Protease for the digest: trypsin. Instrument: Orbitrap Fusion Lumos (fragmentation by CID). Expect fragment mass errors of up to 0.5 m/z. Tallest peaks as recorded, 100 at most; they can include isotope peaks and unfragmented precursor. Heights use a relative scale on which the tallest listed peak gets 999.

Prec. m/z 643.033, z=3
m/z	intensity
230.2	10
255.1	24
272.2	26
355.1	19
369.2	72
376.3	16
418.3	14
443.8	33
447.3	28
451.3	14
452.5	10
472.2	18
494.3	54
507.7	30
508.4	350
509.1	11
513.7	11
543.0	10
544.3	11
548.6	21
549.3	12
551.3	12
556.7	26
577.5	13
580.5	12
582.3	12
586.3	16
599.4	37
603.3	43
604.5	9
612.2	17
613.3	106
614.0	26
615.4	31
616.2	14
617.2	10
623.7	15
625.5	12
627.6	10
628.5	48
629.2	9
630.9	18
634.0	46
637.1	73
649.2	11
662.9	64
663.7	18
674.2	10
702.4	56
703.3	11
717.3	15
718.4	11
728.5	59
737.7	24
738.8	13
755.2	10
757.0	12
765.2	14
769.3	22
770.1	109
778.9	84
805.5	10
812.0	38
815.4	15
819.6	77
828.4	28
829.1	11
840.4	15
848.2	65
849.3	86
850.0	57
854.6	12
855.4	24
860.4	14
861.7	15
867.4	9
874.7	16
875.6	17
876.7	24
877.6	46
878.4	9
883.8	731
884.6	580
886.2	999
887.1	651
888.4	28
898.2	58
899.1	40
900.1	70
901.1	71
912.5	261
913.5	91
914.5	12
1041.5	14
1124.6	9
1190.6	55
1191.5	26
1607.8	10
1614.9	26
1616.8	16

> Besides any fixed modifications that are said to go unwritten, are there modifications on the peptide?
Yes, it is modified: a TMTpro tag on the N-terminus, a TMTpro tag on K1 and methylthio (MMTS) blocking on C2.

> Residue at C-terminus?
Arginine (R)

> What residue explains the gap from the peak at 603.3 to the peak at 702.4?
Gap: 99.1 | Match: valine (V) | Residue mass: 99.1

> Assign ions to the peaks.
  272.2 y2
  603.3 y5
  702.4 y6
  912.5 y8
  1190.6 y10
  737.7 b1
  369.2 b1²⁺
  886.2 b2
  443.8 b2²⁺
  508.4 b3²⁺
  613.3 b5²⁺
  662.9 b6²⁺
  728.5 b7²⁺
  778.9 b8²⁺
  828.4 b9²⁺
  255.1 y2-NH3
  770.1 b8-H2O²⁺
  819.6 b9-H2O²⁺
  637.1 p-H2O³⁺
  604.5 y5 isotope
  703.3 y6 isotope
  738.8 b1 isotope
  887.1 b2 isotope
  913.5 y8 isotope
  1191.5 y10 isotope

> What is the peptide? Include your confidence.
[TMTpro]-K[TMTpro]C[Methylthio]EPIVMTVPR 99%

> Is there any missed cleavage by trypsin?
Uncut after K1; total 1.

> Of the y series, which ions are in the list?
y2, y5, y6, y8 and y10.